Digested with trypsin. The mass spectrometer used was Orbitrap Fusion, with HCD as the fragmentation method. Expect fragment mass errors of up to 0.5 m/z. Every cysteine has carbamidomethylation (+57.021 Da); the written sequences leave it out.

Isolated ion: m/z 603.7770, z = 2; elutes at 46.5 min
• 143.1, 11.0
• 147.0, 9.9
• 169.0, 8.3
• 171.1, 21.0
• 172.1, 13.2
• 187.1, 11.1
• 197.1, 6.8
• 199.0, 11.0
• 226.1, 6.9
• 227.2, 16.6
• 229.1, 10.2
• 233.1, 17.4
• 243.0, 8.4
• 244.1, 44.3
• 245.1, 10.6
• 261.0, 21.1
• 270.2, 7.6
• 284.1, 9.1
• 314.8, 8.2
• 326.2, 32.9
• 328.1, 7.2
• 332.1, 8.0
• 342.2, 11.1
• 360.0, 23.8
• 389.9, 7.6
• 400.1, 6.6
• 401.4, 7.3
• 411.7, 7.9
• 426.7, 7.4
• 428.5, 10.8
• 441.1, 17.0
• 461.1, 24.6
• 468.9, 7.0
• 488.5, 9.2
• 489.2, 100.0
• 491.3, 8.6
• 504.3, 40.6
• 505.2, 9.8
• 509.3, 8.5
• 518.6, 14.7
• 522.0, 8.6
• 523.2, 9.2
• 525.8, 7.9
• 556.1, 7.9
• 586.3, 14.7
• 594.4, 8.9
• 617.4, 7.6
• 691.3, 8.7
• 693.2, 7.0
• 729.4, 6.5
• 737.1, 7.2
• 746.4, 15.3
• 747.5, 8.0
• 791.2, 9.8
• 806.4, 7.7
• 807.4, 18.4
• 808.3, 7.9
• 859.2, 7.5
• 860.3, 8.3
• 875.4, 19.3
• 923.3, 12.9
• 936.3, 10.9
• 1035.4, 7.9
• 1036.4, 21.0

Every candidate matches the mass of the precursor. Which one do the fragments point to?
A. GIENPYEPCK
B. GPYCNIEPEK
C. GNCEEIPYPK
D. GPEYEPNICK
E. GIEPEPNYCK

Chosen: C (GNCEEIPYPK).

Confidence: 99%
Peak annotations: y1 at 147.0, y2 at 244.1, y4 at 504.3, y5 at 617.4, y6 at 746.4, y7 at 875.4, y8 at 1035.4, b3 at 332.1, b4 at 461.1, y2-H2O at 226.1, y2-NH3 at 227.2, y6-NH3 at 729.4, y4 M+1 at 505.2, y6 M+1 at 747.5